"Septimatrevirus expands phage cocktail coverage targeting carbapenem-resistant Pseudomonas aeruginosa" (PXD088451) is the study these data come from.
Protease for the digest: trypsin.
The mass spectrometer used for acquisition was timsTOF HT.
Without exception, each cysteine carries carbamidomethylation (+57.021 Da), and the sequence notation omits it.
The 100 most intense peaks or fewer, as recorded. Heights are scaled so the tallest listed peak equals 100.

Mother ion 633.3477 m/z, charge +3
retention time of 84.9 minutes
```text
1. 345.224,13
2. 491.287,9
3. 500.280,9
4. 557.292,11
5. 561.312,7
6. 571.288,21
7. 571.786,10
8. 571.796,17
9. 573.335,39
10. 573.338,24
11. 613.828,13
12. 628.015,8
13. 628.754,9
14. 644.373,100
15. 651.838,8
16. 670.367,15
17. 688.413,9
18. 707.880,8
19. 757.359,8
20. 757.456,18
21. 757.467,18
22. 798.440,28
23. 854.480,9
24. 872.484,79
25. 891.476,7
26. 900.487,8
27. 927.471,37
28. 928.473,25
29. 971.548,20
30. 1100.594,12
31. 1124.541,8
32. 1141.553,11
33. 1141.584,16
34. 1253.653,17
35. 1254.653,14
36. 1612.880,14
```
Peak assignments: {"345.224": "y3", "557.292": "b5", "571.288": "b10++", "571.786": "b10++ iso1", "573.335": "y5", "644.373": "y6", "757.456": "y7", "798.440": "b7", "854.480": "y8-H2O", "872.484": "y8", "891.476": "y16-NH3++", "927.471": "b8", "928.473": "b8 iso1", "971.548": "y9", "1100.594": "y10", "1124.541": "b10-NH3", "1141.584": "b10"}
Possible peptides: {"VKVDDLQEVDIADLLGR": "secure"}
Elemental formula: C82H140N22O29
Monoisotopic mass: 1897.0157 Da
Backbone bonds with an ion: 8 of 16